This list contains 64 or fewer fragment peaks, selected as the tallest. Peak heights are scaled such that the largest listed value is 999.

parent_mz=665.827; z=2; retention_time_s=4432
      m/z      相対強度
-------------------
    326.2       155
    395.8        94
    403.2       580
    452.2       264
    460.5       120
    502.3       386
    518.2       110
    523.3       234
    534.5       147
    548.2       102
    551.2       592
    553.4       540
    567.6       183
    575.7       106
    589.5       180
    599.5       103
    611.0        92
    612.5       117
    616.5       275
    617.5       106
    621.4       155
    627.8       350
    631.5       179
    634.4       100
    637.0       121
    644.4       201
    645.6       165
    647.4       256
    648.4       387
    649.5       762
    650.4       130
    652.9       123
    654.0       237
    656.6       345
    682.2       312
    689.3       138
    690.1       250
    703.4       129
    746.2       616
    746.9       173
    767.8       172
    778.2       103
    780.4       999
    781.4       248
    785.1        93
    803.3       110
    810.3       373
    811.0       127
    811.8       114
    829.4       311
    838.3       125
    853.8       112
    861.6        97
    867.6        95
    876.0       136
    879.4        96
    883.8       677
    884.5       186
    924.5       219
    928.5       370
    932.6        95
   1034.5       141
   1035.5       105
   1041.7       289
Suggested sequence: (pyro)-QNPEVMFVIDR, firm, 99%
Modifications: cyclisation to pyroglutamate on the N-terminus
Matched intensity: 40%
Backbone bonds with an ion: 6 of 10
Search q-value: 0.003
Order not shown by the fragments: Q1-N2, P3-E4, I9-R11
Peak labels:
  403.2 y3
  452.2 b4
  502.3 y4
  551.2 b5
  553.4 y9++
  649.5 y5
  650.4 y5 M+1
  656.6 p-H2O++
  682.2 b6
  780.4 y6
  781.4 y6 M+1
  829.4 b7
  879.4 y7
  928.5 b8

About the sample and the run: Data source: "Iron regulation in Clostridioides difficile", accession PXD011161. Derived from Clostridioides difficile 050-P50-2011. The study examines how Clostridioides difficile adapts to iron limitation and what role the ferric uptake regulator Fur plays, using transcriptomics, proteomics and metabolomics. Wild type and a fur mutant were grown in minimal medium with low (0.2 µM) or high (15 µM) iron and harvested in exponential phase. Experimental condition: material: cells (cytoplasmic proteome); genotype: wild type; treatment: low iron; dose: 0.2 µM iron; time: exponential growth phase; medium: Clostridium difficile minimal medium (CDMM). Cleaved with trypsin. Setup: LTQ Orbitrap Elite, CID. The fragment scans are low resolution (about ±0.5 m/z).